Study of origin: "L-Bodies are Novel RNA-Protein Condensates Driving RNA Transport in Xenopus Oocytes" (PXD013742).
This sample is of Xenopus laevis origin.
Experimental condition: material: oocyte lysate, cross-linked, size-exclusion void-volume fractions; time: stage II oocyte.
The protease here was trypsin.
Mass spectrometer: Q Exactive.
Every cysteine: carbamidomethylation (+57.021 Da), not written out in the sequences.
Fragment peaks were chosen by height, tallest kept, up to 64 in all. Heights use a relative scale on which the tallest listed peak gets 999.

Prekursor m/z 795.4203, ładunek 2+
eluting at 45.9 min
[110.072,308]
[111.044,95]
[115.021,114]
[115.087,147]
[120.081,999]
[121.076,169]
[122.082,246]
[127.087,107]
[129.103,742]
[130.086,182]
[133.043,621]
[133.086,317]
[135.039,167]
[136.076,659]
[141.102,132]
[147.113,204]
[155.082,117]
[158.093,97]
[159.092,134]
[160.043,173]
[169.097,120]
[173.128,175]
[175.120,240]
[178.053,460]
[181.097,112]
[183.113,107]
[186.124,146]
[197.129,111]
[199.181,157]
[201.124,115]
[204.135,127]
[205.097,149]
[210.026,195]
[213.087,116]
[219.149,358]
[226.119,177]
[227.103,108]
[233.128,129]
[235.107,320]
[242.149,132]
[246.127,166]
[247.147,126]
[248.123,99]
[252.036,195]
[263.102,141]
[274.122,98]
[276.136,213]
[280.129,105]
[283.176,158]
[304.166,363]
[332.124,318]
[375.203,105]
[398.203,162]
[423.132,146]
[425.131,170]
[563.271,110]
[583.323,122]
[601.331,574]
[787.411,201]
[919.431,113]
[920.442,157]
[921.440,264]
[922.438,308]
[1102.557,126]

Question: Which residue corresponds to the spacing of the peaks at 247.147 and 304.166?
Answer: A difference of 57.019 is observed; it matches glycine (G), residue mass 57.021.

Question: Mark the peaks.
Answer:
y1 +K 147.11
y2 +G 204.14
y6 601.33
y7 +W 787.41
y10 +SVE 1102.56
b2 +VF 247.15
b3 +G 304.17
b4 +A 375.20
y1-H2O 129.10
y1-NH3 130.09
y2-H2O 186.12
y6-H2O 583.32
a2 219.15
int. GAL 242.15
int. FGA 276.14
int. PGK 283.18
int. PGKD 398.20
immonium F 120.08
immonium W 159.09

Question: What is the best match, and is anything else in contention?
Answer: VFGALSVEWPGKDGK [confident]

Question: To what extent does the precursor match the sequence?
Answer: We calculate m/z 795.4197, so the error is +0.7 ppm.

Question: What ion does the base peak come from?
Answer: The ion immonium F accounts for m/z 120.081: the immonium ion of phenylalanine.

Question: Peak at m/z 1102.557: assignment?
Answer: At m/z 1102.557 the ion is y10, which denotes the last 10 residues (SVEWPGKDGK), charge 1+.